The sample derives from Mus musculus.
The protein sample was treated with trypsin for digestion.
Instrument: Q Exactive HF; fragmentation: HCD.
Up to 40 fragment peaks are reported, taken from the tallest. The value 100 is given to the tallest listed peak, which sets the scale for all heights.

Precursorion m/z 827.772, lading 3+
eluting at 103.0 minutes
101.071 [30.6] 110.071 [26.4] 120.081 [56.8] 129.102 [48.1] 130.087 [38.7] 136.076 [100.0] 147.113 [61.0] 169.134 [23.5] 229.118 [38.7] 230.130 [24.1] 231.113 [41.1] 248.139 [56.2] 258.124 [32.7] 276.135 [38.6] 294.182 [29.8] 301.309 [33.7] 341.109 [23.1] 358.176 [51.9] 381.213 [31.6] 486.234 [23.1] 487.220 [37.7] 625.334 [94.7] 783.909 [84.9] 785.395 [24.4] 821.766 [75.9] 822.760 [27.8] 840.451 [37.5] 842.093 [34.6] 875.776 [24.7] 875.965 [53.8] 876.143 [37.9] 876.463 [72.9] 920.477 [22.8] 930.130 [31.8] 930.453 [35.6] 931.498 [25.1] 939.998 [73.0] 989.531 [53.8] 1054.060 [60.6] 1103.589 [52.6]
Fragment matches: 147.113 y1 +K; 294.182 y2 +F; 381.213 y3 +S; 625.334 y5 +PF; 783.909 y14^2+; 840.451 y15^2+ +L; 875.965 y16^2+ +A; 939.998 y17^2+ +Q; 989.531 y18^2+ +V; 1054.060 y19^2+ +E; 1103.589 y20^2+ +V; 276.135 b2 +QF; 129.102 y1-H2O; 130.087 y1-NH3; 258.124 b2-H2O; 358.176 b3-NH3; 486.234 b4-H2O; 487.220 b4-NH3; 920.477 b17-NH3^2+; 101.071 a1; 248.139 a2; 821.766 precursor-H2O^3+; 229.118 int. VE; 120.081 imm. F; 876.463 y16^2+ isotope
First choice: QFVEVQALPSRGAMTLQPFSFK
How sure: very strong
Next best: none
Mods: none
Molecular formula: C114H177N29O31S
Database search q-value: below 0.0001
Species: Mus musculus
Observed mass: 2480.294 Da